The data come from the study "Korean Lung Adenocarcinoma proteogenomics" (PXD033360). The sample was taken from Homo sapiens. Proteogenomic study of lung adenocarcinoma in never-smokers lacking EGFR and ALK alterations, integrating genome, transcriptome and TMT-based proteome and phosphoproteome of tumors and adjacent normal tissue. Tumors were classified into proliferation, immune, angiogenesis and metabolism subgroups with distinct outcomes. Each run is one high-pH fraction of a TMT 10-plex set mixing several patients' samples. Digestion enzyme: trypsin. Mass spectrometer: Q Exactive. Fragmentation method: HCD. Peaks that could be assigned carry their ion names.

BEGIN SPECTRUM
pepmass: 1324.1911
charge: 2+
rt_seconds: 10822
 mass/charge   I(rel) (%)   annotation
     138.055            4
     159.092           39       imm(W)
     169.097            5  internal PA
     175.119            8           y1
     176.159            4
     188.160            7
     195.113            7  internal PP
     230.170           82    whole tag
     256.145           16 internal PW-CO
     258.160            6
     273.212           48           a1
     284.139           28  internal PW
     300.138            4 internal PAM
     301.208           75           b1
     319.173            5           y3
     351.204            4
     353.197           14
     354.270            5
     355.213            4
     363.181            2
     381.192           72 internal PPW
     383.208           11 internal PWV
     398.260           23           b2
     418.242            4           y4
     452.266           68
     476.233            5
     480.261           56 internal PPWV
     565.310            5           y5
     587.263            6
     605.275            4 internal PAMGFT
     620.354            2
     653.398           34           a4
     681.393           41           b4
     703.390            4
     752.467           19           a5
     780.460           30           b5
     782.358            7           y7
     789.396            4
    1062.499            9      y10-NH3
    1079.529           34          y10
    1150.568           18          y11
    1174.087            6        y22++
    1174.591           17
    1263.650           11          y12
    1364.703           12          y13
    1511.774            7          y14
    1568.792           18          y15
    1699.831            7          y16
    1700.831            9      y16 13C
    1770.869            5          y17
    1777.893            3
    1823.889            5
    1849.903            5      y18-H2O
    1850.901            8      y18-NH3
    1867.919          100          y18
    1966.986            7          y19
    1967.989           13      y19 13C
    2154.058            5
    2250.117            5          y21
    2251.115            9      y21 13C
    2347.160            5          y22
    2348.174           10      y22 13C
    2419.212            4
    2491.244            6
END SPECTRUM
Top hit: [+229.1629]-APPWVPAMGFTLAPSLGC[+57.0215]FVGSR - 0.99
Modified residues: a TMT 6/10/11-plex tag on the N-terminus and carbamidomethylation on C18; Chemical formula: C120[13C]4H188N29[15N]O30S2; Error: +0.9 ppm; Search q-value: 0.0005; Species: Homo sapiens; Order taken from the database: P3-W4, P14-L16, G17-C18, G21-S22